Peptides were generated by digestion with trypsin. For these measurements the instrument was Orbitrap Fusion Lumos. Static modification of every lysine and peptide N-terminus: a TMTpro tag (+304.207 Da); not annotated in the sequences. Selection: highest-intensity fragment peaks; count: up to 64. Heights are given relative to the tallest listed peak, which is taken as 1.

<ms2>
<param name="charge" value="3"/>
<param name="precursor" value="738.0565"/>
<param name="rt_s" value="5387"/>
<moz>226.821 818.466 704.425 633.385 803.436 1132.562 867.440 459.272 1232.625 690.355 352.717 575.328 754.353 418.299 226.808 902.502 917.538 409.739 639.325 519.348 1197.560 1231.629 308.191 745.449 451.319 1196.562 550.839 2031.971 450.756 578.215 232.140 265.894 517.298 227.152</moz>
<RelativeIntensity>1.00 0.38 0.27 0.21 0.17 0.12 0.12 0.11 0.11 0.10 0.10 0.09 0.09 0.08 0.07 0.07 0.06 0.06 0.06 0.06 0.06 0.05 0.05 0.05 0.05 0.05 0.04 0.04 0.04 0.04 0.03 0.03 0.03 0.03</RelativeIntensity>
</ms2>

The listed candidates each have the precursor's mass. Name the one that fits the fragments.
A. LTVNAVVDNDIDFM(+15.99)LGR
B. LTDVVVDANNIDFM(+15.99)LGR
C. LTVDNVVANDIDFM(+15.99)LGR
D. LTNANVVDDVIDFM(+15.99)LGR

D; LTNANVVDDVIDFM(+15.99)LGR. Count the b and y ions that match: 6 for A, 6 for B, 6 for C and 11 for D.

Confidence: 99%
Annotation:
232.14  y2
418.30  b1
519.35  b2
575.33  y5-CH4SO
633.39  b3
639.33  y5
690.36  y6-CH4SO
704.43  b4
754.35  y6
803.44  y7-CH4SO
818.47  b5
867.44  y7
917.54  b6
1132.56  y10-CH4SO
1196.56  y10
1197.56  y10 M+1
1231.63  y11-CH4SO